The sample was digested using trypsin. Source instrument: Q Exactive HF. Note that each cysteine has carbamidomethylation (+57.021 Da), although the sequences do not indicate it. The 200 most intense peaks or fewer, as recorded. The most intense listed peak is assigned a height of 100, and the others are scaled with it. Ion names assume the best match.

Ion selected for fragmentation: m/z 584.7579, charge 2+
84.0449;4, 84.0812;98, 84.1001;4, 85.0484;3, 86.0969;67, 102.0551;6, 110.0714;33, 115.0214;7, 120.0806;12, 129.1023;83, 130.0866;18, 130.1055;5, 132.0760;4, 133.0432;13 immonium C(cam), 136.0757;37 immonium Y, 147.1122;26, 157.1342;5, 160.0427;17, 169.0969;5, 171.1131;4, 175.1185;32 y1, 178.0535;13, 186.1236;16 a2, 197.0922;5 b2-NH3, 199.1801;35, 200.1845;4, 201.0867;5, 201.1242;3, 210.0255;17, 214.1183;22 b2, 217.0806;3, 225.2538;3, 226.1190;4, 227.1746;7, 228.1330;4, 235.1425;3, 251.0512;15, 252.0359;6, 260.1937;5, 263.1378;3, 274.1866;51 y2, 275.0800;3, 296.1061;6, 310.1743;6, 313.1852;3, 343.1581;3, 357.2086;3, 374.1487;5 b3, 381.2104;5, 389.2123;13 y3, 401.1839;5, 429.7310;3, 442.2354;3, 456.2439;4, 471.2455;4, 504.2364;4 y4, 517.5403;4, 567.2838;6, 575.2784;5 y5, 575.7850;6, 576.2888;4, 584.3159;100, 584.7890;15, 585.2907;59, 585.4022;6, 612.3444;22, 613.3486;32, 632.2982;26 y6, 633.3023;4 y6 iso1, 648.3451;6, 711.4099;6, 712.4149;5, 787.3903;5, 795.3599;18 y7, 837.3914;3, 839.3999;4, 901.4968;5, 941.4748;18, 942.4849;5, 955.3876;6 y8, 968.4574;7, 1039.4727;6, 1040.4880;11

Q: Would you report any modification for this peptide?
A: Yes. What should be reported: deamidation on N7.

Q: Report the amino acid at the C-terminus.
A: Arginine (R)

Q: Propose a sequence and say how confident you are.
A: VNCYGAN(+0.98)DVR
Probability: 99%

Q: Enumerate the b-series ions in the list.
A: b2 and b3.

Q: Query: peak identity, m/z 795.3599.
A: m/z 795.3599, ion y7, the last 7 residues (YGANDVR), charge 1+.

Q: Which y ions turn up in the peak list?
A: y1, y2, y3, y4, y5, y6, y7 and y8.

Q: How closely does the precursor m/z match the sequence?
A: Using the theoretical m/z of 584.7562, one obtains an error of +2.9 ppm.